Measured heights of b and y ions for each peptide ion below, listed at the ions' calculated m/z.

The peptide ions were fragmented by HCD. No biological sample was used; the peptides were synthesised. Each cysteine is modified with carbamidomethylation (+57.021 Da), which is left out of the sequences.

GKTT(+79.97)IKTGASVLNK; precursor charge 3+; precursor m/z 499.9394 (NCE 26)
[
147.113 52.0 "y1+"
186.124 100.0 "b2+"
261.156 39.0 "y2+"
287.171 13.0 "b3+"
355.186 13.0 "b6++"
374.240 22.0 "y3+"
395.227 25.0 "y8++"
405.710 19.0 "b7++"
434.220 8.0 "b8++"
459.274 39.0 "y9++"
468.185 18.0 "b4+"
469.739 9.0 "b9++"
473.308 18.0 "y4+"
515.816 53.0 "y10++"
560.340 35.0 "y5+"
581.269 25.0 "b5+"
619.331 11.0 "b12++"
631.377 21.0 "y6+"
656.847 60.0 "y12++"
676.353 9.0 "b13++"
688.399 79.0 "y7+"
709.364 29.0 "b6+"
789.446 84.0 "y8+"
917.541 15.0 "y9+"
1124.571 8.0 "b11+"
]

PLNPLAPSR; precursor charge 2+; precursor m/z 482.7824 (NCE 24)
[
211.144 36.0 "b2+"
320.692 9.0 "y6++"
325.187 63.0 "b3+"
359.204 10.0 "y3+"
377.714 18.0 "y7++"
422.240 2.0 "b4+"
430.241 10.0 "y4+"
434.256 1.0 "y8++"
535.324 2.0 "b5+"
543.325 5.0 "y5+"
606.361 3.0 "b6+"
640.378 100.0 "y6+"
754.421 69.0 "y7+"
867.505 10.0 "y8+"
]

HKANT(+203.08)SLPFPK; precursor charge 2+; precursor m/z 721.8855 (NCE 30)
[
147.113 8.0 "y1+"
244.166 100.0 "y2+"
266.161 64.0 "b2+"
337.198 7.0 "b3+"
488.287 32.0 "y4+"
1177.610 46.0 "y9+"
]

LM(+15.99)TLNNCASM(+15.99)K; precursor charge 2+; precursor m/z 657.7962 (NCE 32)
[
147.113 14.0 "y1+"
261.127 66.0 "b2+"
294.148 18.0 "y2+"
362.174 41.0 "b3+"
381.180 32.0 "y3+"
420.671 3.0 "y7++"
452.217 19.0 "y4+"
475.258 2.0 "b4+"
527.736 2.0 "y9++"
601.254 6.0 "y10++"
612.248 17.0 "y5+"
726.291 30.0 "y6+"
840.334 70.0 "y7+"
953.418 36.0 "y8+"
1054.466 100.0 "y9+"
1201.501 2.0 "y10+"
]

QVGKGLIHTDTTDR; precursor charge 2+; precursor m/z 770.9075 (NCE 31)
[
175.119 52.0 "y1+"
228.134 10.0 "b2+"
285.156 5.0 "b3+"
492.241 49.0 "y4+"
564.786 13.0 "y10++"
583.356 6.0 "b6+"
607.268 15.0 "y5+"
628.833 11.0 "y11++"
657.344 62.0 "y12++"
696.440 8.0 "b7+"
706.878 22.0 "y13++"
708.316 41.0 "y6+"
833.499 7.0 "b8+"
845.375 100.0 "y7+"
958.459 50.0 "y8+"
1049.574 6.0 "b10+"
1071.543 21.0 "y9+"
1128.564 77.0 "y10+"
1313.681 42.0 "y12+"
1366.696 6.0 "b13+"
]

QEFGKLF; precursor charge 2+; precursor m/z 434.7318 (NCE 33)
[
166.086 100.0 "y1+"
258.108 11.0 "b2+"
279.170 36.0 "y2+"
306.181 19.0 "y5++"
352.192 11.0 "b6++"
407.265 16.0 "y3+"
464.287 80.0 "y4+"
611.355 24.0 "y5+"
703.377 7.0 "b6+"
]

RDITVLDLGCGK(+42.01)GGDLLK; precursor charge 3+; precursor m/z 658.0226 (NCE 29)
[
147.113 13.0 "y1+"
260.197 8.0 "y2+"
349.713 6.0 "b6++"
373.281 5.0 "y3+"
385.219 3.0 "b3+"
386.732 1.0 "y7++"
407.227 6.0 "b7++"
415.243 3.0 "y8++"
463.769 3.0 "b8++"
486.267 10.0 "b4+"
488.308 2.0 "y4+"
492.280 3.0 "b9++"
495.258 19.0 "y9++"
523.769 8.0 "y10++"
545.329 7.0 "y5+"
580.311 6.0 "y11++"
585.336 40.0 "b5+"
602.351 48.0 "y6+"
698.420 16.0 "b6+"
772.456 13.0 "y7+"
800.393 2.0 "b15++"
813.446 100.0 "b7+"
829.478 48.0 "y8+"
926.531 17.0 "b8+"
983.552 25.0 "b9+"
989.508 22.0 "y9+"
1046.530 44.0 "y10+"
1159.614 5.0 "y11+"
1200.604 3.0 "b11+"
1274.641 6.0 "y12+"
]

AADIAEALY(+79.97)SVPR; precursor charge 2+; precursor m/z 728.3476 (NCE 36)
[
143.081 26.0 "b2+"
175.119 15.0 "y1+"
258.108 100.0 "b3+"
272.172 57.0 "y2+"
371.193 14.0 "b4+"
371.240 7.0 "y3+"
407.697 5.0 "y6++"
442.230 6.0 "b5+"
443.215 2.0 "y7++"
458.272 15.0 "y4+"
571.272 5.0 "b6+"
642.309 3.0 "b7+"
701.302 34.0 "y5+"
814.386 40.0 "y6+"
885.423 74.0 "y7+"
1014.466 32.0 "y8+"
1085.503 91.0 "y9+"
1198.587 4.0 "y10+"
1313.614 4.0 "y11+"
]

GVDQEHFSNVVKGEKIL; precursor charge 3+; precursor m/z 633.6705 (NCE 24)
[
132.102 41.7 "y1+"
157.097 33.3 "b2+"
245.186 41.7 "y2+"
272.124 16.7 "b3+"
344.224 16.7 "y6++"
393.758 8.3 "y7++"
507.717 16.7 "b9++"
529.225 8.3 "b5+"
557.252 33.3 "b10++"
559.345 41.7 "y5+"
617.364 25.0 "y11++"
666.284 8.3 "b6+"
685.893 58.4 "y12++"
687.440 50.0 "y6+"
750.414 33.3 "y13++"
763.865 16.7 "b14++"
786.508 16.7 "y7+"
814.444 16.7 "y14++"
827.913 100.0 "b15++"
871.957 58.4 "y15++"
884.455 41.7 "b16++"
1014.428 16.7 "b9+"
1113.496 25.0 "b10+"
1212.564 16.7 "b11+"
]

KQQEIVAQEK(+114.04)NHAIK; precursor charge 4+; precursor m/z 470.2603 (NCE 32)
[
147.113 30.0 "y1+"
257.161 9.0 "b2+"
257.635 7.0 "b4++"
260.197 15.0 "y2+"
291.672 5.0 "y5++"
314.177 2.0 "b5++"
331.234 11.0 "y3+"
384.876 4.0 "y9+++"
385.219 18.0 "b3+"
412.741 4.0 "y6++"
417.898 2.0 "y10+++"
477.262 10.0 "y7++"
514.262 98.0 "b4+"
541.291 13.0 "y8++"
576.810 100.0 "y9++"
582.336 18.0 "y5+"
626.344 41.0 "y10++"
627.346 86.0 "b5+"
682.886 4.0 "y11++"
726.414 14.0 "b6+"
824.474 15.0 "y6+"
953.516 31.0 "y7+"
1081.575 5.0 "y8+"
1152.612 2.0 "y9+"
]

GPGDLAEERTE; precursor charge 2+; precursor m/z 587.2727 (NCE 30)
[
148.060 25.0 "y1+"
155.081 28.0 "b2+"
212.103 19.0 "b3+"
249.108 6.0 "y2+"
327.130 100.0 "b4+"
405.209 14.0 "y3+"
440.214 26.0 "b5+"
463.222 8.0 "b9++"
511.251 15.0 "b6+"
513.746 11.0 "b10++"
534.252 33.0 "y4+"
640.294 9.0 "b7+"
663.294 60.0 "y5+"
734.332 99.0 "y6+"
847.416 57.0 "y7+"
962.443 17.0 "y8+"
1019.464 43.0 "y9+"
]